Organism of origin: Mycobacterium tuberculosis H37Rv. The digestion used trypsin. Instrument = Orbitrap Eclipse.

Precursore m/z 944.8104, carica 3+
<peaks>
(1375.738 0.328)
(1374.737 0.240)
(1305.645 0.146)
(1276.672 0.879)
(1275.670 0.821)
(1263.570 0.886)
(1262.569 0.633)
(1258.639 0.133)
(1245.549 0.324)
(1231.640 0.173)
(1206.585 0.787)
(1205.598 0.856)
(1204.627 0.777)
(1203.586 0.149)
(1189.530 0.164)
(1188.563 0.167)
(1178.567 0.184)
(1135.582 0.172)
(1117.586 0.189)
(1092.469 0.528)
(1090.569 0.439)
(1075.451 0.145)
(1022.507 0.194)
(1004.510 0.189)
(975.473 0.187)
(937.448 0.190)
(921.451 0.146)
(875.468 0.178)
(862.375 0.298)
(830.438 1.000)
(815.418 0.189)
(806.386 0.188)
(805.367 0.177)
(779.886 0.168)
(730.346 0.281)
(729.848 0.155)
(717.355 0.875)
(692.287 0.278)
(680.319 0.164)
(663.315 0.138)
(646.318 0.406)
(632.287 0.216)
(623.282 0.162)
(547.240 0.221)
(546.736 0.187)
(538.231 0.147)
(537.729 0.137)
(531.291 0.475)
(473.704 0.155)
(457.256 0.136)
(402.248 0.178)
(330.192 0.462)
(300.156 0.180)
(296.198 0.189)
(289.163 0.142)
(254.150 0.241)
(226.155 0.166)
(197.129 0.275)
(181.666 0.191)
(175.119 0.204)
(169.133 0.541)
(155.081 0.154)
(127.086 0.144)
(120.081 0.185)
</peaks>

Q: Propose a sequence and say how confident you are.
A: QGREEFDTELGPVVANFLLADEINR
Reliability: 99%

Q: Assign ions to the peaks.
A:
imm(F): 120.08
int GP-28: 127.09
int GP: 155.08
int PV-28: 169.13
y1: 175.12
int PV: 197.13
int GPV: 254.15
y2: 289.16
int PVV: 296.20
y3: 402.25
b8-17(2+): 473.70
y4: 531.29
b9-18(2+): 537.73
b9-18(2+) iso1: 538.23
b9(2+): 546.74
b9(2+) iso1: 547.24
b11-17(2+): 623.28
y5: 646.32
b12(2+): 680.32
y6: 717.36
b13(2+): 729.85
b15-17(2+): 806.39
y7: 830.44
b7: 862.38
b9-17: 1075.45
b9: 1092.47
y10: 1204.63
b11-17: 1245.55
y11-17: 1258.64
b11: 1262.57
b11 iso1: 1263.57
y11: 1275.67
y11 iso1: 1276.67
y12: 1374.74
y12 iso1: 1375.74
Likely interfering peptide: DLAVAAAAAITFLNSGGGNR (2+), giving b3 300.16, y9 921.45, y10 1022.51, y11 1135.58